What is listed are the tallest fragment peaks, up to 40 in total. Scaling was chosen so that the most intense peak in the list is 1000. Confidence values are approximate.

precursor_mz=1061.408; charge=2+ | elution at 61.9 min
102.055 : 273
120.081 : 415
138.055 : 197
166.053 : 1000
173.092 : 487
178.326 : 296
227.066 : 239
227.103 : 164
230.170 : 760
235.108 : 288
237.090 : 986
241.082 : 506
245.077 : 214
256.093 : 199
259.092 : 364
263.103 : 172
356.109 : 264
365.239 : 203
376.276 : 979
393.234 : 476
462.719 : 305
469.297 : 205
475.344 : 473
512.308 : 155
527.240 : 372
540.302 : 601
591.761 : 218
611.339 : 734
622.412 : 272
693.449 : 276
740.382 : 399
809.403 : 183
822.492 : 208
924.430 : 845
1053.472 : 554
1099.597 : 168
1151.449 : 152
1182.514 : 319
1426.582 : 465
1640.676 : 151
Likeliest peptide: [TMT6plex]-YFAES[Phospho]DEEEDVDFAM[Oxidation] (very high)
Mods: a TMT 6/10/11-plex tag on the N-terminus, phosphorylation on S5 and oxidation on M15
Backbone bonds with an ion: 7 of 14
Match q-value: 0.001
Protein match: DNA topoisomerase 2-beta (Top2b, Q64511)
Species: Mus musculus
Cleavage: one end was not made by the enzyme
Order taken from the database: S5-E7, E8-F13
Interpreted peaks:
  102.06 immonium E
  120.08 immonium F
  166.05 y1
  173.09 y2-CH4SO
  227.07 int DE-H2O
  230.17 intact tag
  235.11 int DF-CO
  237.09 y2
  241.08 int EE-H2O
  245.08 int DE
  259.09 int EE
  263.10 int DF
  365.24 a1
  393.23 b1
  512.31 a2
  540.30 b2
  611.34 b3
  740.38 b4
  809.40 b5-H3PO4
  924.43 b6-H3PO4
  1053.47 b7-H3PO4
  1151.45 b7
  1182.51 b8-H3PO4
  1426.58 b10-H3PO4
  1640.68 b12-H3PO4

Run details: The sample derives from Mus musculus. Proteins were digested with trypsin. MS used: Orbitrap Fusion Lumos.